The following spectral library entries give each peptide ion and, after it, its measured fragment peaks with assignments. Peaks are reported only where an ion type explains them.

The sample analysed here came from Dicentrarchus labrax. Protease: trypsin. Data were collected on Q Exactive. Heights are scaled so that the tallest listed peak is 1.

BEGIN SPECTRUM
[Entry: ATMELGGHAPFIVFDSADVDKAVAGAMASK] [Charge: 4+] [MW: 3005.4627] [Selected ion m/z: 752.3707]
"Peak m/z","Int.","label"
"234.1451","0.45","y2"
"245.1282","0.35","y5-18^2+"
"252.1090","0.31","int GGH"
"286.1216","0.27","b3-18"
"305.1810","0.37","y3"
"315.1636","0.21","int DKA"
"323.1455","0.33","int GGHA"
"358.2130","0.26","int PFI"
"383.2063","0.24","y12^3+"
"436.2265","0.33","y4"
"457.2795","0.21","int PFIV"
"564.2829","0.58","y6"
"635.3170","0.88","y7"
"710.8530","0.20","y15^2+"
"734.3863","0.47","y8"
"768.3693","0.49","y16^2+"
"797.3586","0.31","b8"
"805.4219","0.56","y9"
"841.9058","0.39","y17^2+"
"868.3939","0.44","b9"
"869.3978","0.45","b9 M+1"
"891.4429","0.42","y18^2+"
"933.5248","0.25","y10"
"1048.5415","0.31","y11"
"1070.0450","0.28","y21^2+"
"1112.5166","1.00","b11"
"1225.6047","0.62","b12"
END SPECTRUM
Assignment confidence: firm

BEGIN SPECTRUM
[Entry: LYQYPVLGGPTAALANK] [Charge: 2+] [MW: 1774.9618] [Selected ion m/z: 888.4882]
"Peak m/z","Int.","label"
"129.1022","0.12","y1-18"
"130.0865","0.04","y1-17"
"136.0756","0.27","imm(Y)"
"147.1127","0.08","y1"
"169.1335","0.16","int PV-28"
"197.1287","0.14","int PV"
"249.1597","0.37","a2"
"261.1554","0.05","y2"
"264.1342","0.20","int YQ-28"
"277.1548","0.32","b2"
"292.1288","0.26","int YQ"
"310.2121","0.07","int PVL"
"332.1933","0.11","y3"
"360.1920","0.07","int YPV"
"405.2132","0.61","b3"
"445.2772","0.09","y4"
"455.1925","0.06","int YQY"
"516.3121","0.04","y5"
"604.8542","0.06","y13^2+"
"785.4506","0.13","y8"
"842.4717","0.16","y9"
"899.4944","0.40","y10"
"1012.5780","0.27","y11"
"1111.6456","0.06","y12"
"1191.6810","0.07","y13-17"
"1208.7004","1.00","y13"
"1371.7592","0.10","y14"
END SPECTRUM
Assignment confidence: firm